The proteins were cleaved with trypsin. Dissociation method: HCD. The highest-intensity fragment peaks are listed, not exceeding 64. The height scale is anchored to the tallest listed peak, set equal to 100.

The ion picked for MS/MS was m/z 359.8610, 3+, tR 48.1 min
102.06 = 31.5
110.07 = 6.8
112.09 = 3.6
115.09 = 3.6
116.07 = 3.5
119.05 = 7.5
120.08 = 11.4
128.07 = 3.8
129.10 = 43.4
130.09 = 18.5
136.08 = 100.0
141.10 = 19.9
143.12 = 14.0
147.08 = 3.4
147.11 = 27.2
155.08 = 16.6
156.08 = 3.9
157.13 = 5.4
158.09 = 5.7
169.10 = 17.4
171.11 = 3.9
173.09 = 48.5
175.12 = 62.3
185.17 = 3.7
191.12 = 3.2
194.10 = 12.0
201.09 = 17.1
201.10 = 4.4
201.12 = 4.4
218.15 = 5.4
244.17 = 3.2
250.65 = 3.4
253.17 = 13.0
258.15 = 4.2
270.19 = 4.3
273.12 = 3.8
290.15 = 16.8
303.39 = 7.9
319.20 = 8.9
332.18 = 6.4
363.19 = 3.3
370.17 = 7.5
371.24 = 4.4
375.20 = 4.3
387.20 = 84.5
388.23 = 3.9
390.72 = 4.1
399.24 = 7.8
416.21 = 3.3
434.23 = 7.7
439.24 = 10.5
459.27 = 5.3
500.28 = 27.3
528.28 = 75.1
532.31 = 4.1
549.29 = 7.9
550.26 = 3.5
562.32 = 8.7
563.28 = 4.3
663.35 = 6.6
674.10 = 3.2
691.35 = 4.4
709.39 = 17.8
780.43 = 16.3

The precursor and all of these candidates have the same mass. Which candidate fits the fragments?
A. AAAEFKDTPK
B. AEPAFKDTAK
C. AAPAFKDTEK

B, namely AEPAFKDTAK. Matched b and y ions per candidate: 2 for A, 10 for B and 1 for C.

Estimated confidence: 90%
Annotation: 173.09 = a2+; 129.10 = y1-H2O+; 102.06 = Imm-E; 147.11 = y1+; 130.09 = y1-NH3+; 709.39 = y6+; 201.09 = b2+; 780.43 = y7+; 120.08 = Imm-F; 439.24 = y8++; 319.20 = y3+; 562.32 = y5+; 434.23 = y4+; 218.15 = y2+; 201.12 = y2-NH3+; 390.72 = y7++; 416.21 = y4-H2O+